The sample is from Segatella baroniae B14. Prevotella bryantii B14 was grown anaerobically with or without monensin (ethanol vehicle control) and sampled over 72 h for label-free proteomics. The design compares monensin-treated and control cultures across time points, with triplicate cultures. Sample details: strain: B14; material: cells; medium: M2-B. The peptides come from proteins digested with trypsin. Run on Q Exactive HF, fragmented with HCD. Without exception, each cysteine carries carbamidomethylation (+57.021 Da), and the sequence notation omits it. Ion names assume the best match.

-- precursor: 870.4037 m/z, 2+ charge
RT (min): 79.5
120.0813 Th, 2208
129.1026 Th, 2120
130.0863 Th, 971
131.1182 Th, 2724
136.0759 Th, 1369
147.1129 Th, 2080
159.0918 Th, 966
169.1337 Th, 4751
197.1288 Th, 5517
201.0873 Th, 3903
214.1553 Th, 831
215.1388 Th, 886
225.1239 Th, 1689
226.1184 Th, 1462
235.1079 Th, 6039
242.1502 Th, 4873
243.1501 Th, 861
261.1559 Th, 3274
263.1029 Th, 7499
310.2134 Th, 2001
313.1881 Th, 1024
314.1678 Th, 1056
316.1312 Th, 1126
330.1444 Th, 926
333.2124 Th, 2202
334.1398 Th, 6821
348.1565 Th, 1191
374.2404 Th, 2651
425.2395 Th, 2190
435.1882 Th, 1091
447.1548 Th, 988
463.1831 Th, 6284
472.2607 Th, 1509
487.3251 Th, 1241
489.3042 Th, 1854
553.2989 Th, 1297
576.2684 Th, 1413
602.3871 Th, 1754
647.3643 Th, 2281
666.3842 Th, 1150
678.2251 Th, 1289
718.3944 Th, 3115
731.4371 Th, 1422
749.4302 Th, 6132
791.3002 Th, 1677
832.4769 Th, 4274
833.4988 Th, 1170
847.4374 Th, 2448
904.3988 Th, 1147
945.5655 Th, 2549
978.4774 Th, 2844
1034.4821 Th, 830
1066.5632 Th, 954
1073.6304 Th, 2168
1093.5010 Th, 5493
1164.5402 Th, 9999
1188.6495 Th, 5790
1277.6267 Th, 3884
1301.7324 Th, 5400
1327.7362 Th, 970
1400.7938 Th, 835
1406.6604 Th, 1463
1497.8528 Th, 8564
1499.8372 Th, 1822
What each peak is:
* 120.0813 = imm. F
* 129.1026 = y1-H2O
* 130.0863 = y1-NH3
* 147.1129 = y1
* 201.0873 = int AE
* 235.1079 = a2
* 261.1559 = y2
* 263.1029 = b2
* 316.1312 = b3-H2O
* 330.1444 = int FAE-H2O
* 334.1398 = b3
* 348.1565 = int FAE
* 374.2404 = y3
* 435.1882 = a4
* 447.1548 = int ADME
* 463.1831 = b4
* 487.3251 = y4
* 576.2684 = b5
* 718.3944 = y6
* 847.4374 = y7
* 978.4774 = y8
* 1093.5010 = y9
* 1164.5402 = y10
* 1277.6267 = y11
* 1406.6604 = y12
Top candidate: DFAEIADMEACIINK
Confidence: very high, 99%
Modified residues: only the fixed ones
Chemical formula: C74H118N18O26S2
Theoretical neutral mass: 1738.7906 Da
Mass error: +1.3 ppm
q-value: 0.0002
Protein match: L-arabinose isomerase (araA, D8DYQ4)
Position in protein: 475-489
Precursor neutral mass: 1738.793 Da
Likely co-fragmented peptide: LQPVIDQLTELGVSVK, 2+, precursor 870.00. Ions: b2 242.1502, y3 333.2124, y5 489.3042, y6 602.3871, b6 666.3842, y8 832.4769, y9 945.5655, y11 1188.6495, y12 1301.7324, y13 1400.7938, y14 1497.8528